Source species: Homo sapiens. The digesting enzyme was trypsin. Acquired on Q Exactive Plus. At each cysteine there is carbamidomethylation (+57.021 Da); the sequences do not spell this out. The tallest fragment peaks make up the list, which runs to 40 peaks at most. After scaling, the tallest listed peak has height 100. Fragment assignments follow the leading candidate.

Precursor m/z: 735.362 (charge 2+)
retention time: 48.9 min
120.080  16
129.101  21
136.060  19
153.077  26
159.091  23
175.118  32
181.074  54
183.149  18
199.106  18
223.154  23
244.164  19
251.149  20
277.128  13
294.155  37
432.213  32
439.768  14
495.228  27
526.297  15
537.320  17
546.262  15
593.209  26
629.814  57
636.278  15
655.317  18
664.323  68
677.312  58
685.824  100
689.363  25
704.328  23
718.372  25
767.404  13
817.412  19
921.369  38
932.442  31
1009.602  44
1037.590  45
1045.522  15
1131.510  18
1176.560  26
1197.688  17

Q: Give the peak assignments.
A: 546.262 y5, 704.328 y7 +GT, 817.412 y8 +L, 932.442 y9 +D, 1045.522 y10 +I, 1176.560 y11 +M, 181.074 b1 +[+43.0058]-H, 294.155 b2 +I, 129.101 y1-H2O, 153.077 a1

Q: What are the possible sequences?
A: [+43.0058]-HIMIDLGTGNNNK
Reliability: 0.85
Could also be: something unlisted (0.15)

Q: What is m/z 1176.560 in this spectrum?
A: m/z 1176.560 is labelled y11, which refers to the last 11 residues (MIDLGTGNNNK), charge 1+.

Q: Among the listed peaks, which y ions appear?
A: y5, y7, y8, y9, y10 and y11.